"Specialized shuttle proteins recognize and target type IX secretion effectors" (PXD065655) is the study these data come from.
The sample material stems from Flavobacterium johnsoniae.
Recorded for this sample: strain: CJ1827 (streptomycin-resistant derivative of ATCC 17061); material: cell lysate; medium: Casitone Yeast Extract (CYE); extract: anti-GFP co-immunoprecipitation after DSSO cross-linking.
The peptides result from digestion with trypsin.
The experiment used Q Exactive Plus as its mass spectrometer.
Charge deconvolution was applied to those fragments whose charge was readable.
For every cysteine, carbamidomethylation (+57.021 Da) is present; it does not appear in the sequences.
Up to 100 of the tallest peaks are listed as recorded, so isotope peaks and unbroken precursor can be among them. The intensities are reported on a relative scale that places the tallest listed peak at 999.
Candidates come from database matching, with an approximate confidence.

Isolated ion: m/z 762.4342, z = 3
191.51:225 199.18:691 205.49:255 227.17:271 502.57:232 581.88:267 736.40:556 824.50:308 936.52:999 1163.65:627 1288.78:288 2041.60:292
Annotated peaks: 736.40 is y6; 936.52 is y8 +SL; 1163.65 is y10 +NI; 227.17 is b2 +II; 824.50 is b8; 199.18 is a2
Possible identities:
  IITNSPVVQGINISLLNTNFK [fairly high, 90%]
Molecular formula: C103H173N27O31
Calculated mass: 2284.2791 Da
Error: +0.7 ppm
Intensity explained: 69%
Bonds covered: 5 of 20
From protein: TonB-dependent receptor, plug (Fjoh_0928, A5FLE9)
Residues: 25-45
Order not fixed by the main ion series: T3-V8, Q9-I11, N12-I13, S14-L15, L16-K21